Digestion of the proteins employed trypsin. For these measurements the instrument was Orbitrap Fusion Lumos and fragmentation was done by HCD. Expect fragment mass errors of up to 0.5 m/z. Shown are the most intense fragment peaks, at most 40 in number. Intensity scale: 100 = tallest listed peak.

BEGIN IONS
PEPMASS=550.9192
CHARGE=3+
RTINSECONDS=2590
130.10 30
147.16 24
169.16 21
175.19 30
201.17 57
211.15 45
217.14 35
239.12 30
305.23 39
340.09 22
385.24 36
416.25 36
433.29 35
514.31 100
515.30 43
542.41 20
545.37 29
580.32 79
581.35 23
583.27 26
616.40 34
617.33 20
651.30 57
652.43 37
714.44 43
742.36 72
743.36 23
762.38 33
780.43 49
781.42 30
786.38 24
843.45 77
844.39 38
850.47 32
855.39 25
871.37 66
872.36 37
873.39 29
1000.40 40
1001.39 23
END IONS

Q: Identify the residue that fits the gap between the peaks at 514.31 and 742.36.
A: The peaks are 228.05 apart, matching cysteine (C) with N-ethylmaleimide with residue mass 228.06.

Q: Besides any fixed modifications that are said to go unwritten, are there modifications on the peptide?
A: Yes, specifically N-ethylmaleimide on C5.

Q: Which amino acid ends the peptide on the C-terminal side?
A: The residue is lysine (K).

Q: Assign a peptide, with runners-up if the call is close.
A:
  RLDEC(nem)EEAFQGTK (prob. 0.99)

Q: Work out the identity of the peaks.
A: 514.31: b4; 580.32: y5; 742.36: b5; 871.37: b6; 651.30: y6; 780.43: y7; 515.30: b4 M+1; 1000.40: b7; 305.23: y3; 872.36: b6 M+1; 385.24: b3; 433.29: y4; 217.14: y4^2; 781.42: y7 M+1; 147.16: y1; 743.36: b5 M+1; 581.35: y5 M+1; 1001.39: b7 M+1